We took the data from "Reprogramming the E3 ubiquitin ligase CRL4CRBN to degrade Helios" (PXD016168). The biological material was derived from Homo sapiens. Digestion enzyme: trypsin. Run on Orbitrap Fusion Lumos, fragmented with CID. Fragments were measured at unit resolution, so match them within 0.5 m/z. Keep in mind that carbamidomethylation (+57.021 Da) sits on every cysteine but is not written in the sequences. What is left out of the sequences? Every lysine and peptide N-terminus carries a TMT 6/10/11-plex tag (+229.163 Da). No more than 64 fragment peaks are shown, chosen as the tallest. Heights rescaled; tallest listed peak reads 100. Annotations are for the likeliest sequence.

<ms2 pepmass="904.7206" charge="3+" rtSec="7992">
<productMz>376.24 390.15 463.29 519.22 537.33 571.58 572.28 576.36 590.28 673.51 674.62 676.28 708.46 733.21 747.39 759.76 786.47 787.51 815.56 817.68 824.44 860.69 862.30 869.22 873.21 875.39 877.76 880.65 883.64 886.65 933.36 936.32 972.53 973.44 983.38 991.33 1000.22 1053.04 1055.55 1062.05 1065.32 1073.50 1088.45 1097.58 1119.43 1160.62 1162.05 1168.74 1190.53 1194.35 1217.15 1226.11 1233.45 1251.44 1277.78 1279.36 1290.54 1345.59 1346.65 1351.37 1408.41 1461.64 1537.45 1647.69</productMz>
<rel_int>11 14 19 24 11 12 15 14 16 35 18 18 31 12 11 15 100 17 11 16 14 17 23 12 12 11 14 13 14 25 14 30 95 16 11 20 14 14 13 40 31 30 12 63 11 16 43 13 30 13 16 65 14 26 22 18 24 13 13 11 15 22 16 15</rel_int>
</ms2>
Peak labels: b5 at 786.47, b6 at 972.53, b21(2+) at 1226.11, b18(2+) at 1097.58, b19(2+) at 1162.05, b17(2+) at 1062.05, b4 at 673.51, y10 at 1065.32, y9 at 936.32, b7 at 1073.50, b20(2+) at 1190.53, y12 at 1251.44, b22(2+) at 1290.54, y5 at 519.22, b11 at 1461.64, b4 isotope at 674.62, b5 isotope at 787.51, y6 at 590.28, b21-H2O(2+) at 1217.15, b6 isotope at 973.44, b8 at 1160.62, b3 at 572.28, b12(2+) at 759.76, b13 at 1647.69, b13(2+) at 824.44, y12-H2O at 1233.45, y4 at 390.15, b17-H2O(2+) at 1053.04, y11 at 1194.35, b7-H2O at 1055.55, b18-H2O(2+) at 1088.45, b13-H2O(2+) at 815.56
Call: DNLTLWTSDS[+27.9949]AGEECDAAEGAEN
Conf.: 65%
Alternative assignments: DNLTLWTS[+27.9949]DSAGEECDAAEGAEN [20%]
Positional isomers that this scan does not fully resolve.
Protein match: 14-3-3 protein theta (YWHAQ, P27348) | Protein positions: 223-245 | Organism: Homo sapiens